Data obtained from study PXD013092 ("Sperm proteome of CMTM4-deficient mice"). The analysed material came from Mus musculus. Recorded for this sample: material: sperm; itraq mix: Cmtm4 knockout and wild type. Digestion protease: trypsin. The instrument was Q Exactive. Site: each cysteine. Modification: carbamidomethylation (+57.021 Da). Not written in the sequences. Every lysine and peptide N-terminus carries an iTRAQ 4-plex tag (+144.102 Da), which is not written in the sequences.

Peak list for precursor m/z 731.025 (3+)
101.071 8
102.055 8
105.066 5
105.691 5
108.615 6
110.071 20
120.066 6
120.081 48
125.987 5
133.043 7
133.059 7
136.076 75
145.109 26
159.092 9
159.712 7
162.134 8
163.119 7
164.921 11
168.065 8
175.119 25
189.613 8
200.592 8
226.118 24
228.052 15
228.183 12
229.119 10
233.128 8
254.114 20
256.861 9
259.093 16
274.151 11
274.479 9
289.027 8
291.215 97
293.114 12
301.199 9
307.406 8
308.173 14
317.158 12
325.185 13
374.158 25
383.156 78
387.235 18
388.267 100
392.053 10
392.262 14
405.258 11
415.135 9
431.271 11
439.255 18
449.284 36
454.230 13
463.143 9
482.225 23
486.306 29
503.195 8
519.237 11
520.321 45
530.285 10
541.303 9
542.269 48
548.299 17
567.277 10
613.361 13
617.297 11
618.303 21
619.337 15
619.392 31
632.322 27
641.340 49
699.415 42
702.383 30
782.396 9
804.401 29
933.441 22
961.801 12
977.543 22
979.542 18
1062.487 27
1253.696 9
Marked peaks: 291.215 = y1 +K; 388.267 = y2 +P; 548.299 = y3 +C; 619.337 = y4 +A; 782.396 = y5 +Y; 317.158 = b2 +GD; 542.269 = b4 +PQ; 641.340 = b5 +V; 804.401 = b6 +Y; 933.441 = b7 +E; 1062.487 = b8 +E; 530.285 = y3-H2O; 325.185 = int(PQV); 617.297 = int(PQVYE); 101.071 = imm(Q); 102.055 = imm(E); 120.081 = imm(F); 133.043 = imm(C(cam)); 136.076 = imm(Y); 145.109 = cleaved tag
First choice: GDPQVYEELFSYACPK (99%)
Modifications: only the fixed ones
Theoretical neutral mass: 2190.0547 Da
Protein: Eukaryotic translation initiation factor 3 subunit L (Eif3l, Q8QZY1)
Residues the ladder does not order: G1-D2, P3-Q4, L9-S11